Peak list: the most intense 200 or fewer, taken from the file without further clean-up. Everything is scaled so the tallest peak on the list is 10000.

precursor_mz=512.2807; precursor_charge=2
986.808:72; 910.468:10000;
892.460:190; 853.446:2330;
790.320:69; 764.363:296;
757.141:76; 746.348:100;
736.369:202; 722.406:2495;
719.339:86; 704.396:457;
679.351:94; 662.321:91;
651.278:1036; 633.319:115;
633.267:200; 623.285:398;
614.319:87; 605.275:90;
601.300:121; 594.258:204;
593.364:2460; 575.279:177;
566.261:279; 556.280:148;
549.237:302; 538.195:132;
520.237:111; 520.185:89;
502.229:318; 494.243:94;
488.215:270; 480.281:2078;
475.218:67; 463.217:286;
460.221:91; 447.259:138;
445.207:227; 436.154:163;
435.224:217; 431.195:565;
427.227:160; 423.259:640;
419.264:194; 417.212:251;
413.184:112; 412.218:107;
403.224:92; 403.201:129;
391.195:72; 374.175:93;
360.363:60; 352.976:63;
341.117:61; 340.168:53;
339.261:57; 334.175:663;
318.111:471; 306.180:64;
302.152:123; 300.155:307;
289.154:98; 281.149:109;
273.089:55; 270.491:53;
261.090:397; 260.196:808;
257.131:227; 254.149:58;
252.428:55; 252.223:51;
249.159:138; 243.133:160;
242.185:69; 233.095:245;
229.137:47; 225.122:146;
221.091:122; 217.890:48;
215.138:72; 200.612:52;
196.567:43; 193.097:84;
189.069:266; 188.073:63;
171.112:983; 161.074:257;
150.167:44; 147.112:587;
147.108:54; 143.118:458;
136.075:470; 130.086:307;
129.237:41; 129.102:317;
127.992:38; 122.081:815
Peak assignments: 147.112 y1 +K, 260.196 y2 +I, 423.259 y3 +Y, 480.281 y4 +G, 593.364 y5 +L, 722.406 y6 +E, 853.446 y7 +M, 427.227 y7(2+), 910.468 y8 +G, 171.112 b2 +IG, 302.152 b3 +M, 431.195 b4 +E, 601.300 b6 +LG, 764.363 b7 +Y, 129.102 y1-H2O, 130.086 y1-NH3, 242.185 y2-H2O, 704.396 y6-H2O, 892.460 y8-H2O, 413.184 b4-H2O, 746.348 b7-H2O, 143.118 a2, 403.201 a4, 736.369 a7, 161.074 internal-GM-CO, 189.069 internal-GM, 193.097 internal-GY-CO, 215.138 internal-EL-CO, 221.091 internal-GY, 225.122 internal-EL-H2O, 233.095 internal-ME-CO, 243.133 internal-EL, 261.090 internal-ME, 300.155 internal-ELG, 318.111 internal-GME, 334.175 internal-LGY, 374.175 internal-MEL, 447.259 internal-LGYI, 463.217 internal-ELGY, 136.075 immonium Y
Interpretation: IGMELGYIK
Estimated confidence: very strong
Modified residues: none; Formula: C47H78N10O13S; Calculated monoisotopic mass: 1022.5471 Da; Backbone bonds with an ion: 8 of 8; From protein: Ribonuclease J 1 (rnj1, Q99V09); Residues: 265-273; Protein's organism: Staphylococcus aureus; Order not fixed by the main ion series: none

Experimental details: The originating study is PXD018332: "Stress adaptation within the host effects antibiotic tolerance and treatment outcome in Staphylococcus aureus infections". Species: Staphylococcus aureus. Sample conditions: extract: insoluble protein fraction, trypsin digest. Proteolytic enzyme: trypsin. Instrument used: Q Exactive.